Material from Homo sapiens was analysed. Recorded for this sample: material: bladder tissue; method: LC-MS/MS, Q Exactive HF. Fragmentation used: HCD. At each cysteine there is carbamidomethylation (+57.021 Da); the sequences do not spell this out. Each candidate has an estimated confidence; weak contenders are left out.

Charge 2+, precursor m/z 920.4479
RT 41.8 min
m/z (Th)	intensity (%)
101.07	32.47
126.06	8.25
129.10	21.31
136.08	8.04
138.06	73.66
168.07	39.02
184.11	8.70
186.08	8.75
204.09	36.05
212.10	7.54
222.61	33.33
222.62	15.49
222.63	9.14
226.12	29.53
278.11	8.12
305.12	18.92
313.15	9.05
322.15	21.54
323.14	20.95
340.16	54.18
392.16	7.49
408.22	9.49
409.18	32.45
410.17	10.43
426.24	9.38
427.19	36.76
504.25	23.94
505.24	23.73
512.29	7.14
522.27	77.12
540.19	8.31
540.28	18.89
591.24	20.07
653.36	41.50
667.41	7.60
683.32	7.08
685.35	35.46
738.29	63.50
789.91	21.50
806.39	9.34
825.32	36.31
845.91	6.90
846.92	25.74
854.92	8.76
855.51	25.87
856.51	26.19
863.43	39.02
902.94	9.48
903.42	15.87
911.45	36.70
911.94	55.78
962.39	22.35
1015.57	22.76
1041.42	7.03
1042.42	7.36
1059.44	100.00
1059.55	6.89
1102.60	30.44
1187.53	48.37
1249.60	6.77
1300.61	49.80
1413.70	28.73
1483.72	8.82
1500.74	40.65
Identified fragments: 540.19 -> y4; 738.29 -> y6 +PT; 825.32 -> y7 +S; 962.39 -> y8 +H; 1059.44 -> y9 +P; 1187.53 -> y10 +K; 1300.61 -> y11 +L; 1413.70 -> y12 +I; 1500.74 -> y13 +S; 863.43 -> y15(2+) +PQ; 212.10 -> b2 +NP; 340.16 -> b3 +Q; 427.19 -> b4 +S; 540.28 -> b5 +I; 653.36 -> b6 +L; 1015.57 -> b9 +KPH; 1102.60 -> b10 +S; 846.92 -> b15(2+); 1041.42 -> y9-H2O; 1042.42 -> y9-NH3; 1483.72 -> y13-NH3; 806.39 -> y14-NH3(2+); 322.15 -> b3-H2O; 323.14 -> b3-NH3; 409.18 -> b4-H2O; 410.17 -> b4-NH3; 522.27 -> b5-H2O; 184.11 -> a2; 512.29 -> a5; 911.45 -> prec-H2O(2+); 911.94 -> prec-NH3(2+); 226.12 -> internal PQ; 278.11 -> internal YN; 313.15 -> internal PQS; 426.24 -> internal PQSI; 591.24 -> internal PTYND; 683.32 -> internal PHSPTY; 101.07 -> immonium Q; 136.08 -> immonium Y
Best candidate: NPQSILKPHSPTYNDE
ID confidence: 99%
Modified residues: none
Formula: C80H122N22O28
Matched intensity: 69%
Source protein: Ubiquinol-cytochrome c reductase complex assembly factor 1 (UQCC1, Q9NVA1)
Location: 282-297
Organism: Homo sapiens
Residues the ladder does not order: P11-T12, Y13-D15